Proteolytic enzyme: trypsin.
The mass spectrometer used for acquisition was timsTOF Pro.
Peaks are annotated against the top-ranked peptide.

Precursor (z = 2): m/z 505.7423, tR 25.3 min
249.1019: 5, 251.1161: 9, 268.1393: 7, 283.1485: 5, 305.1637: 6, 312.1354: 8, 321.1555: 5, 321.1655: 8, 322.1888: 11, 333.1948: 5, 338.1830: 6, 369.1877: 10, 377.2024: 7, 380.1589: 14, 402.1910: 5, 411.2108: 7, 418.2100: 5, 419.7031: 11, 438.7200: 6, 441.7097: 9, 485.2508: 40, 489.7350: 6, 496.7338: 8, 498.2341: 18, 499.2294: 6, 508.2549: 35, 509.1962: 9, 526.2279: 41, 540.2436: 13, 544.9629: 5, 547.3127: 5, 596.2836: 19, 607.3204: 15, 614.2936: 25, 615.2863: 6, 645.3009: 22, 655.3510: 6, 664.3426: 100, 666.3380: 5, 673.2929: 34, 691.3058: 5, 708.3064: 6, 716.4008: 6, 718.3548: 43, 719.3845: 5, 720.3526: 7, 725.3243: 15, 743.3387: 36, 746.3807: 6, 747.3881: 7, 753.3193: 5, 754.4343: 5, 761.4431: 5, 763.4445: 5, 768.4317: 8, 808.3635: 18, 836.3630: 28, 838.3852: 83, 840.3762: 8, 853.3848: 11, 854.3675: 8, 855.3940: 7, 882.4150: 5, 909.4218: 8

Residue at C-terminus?
Arginine, i.e. R.

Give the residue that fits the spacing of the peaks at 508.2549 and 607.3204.
Spacing 99.0655 -> valine (V), residue mass 99.0684.

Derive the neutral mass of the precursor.
First m/z − 1.00728, then × 2: 1009.470 Da.

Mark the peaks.
y2-NH3+ (305.1637) | y2+ (322.1888) | y7++ (419.7031) | precursor-H2O++ (496.7338) | y4+ (508.2549) | y5+ (607.3204) | y6+ (664.3426) | a8+ (808.3635) | b8+ (836.3630) | y7+ (838.3852) | y8+ (909.4218)

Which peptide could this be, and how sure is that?
1. TAC[Propionamide]GVGEFR, very high, 99%

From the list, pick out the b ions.
b8.

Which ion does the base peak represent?
The annotation at m/z 664.3426 is y6+, which stands for the last 6 residues (GVGEFR), charge 1+.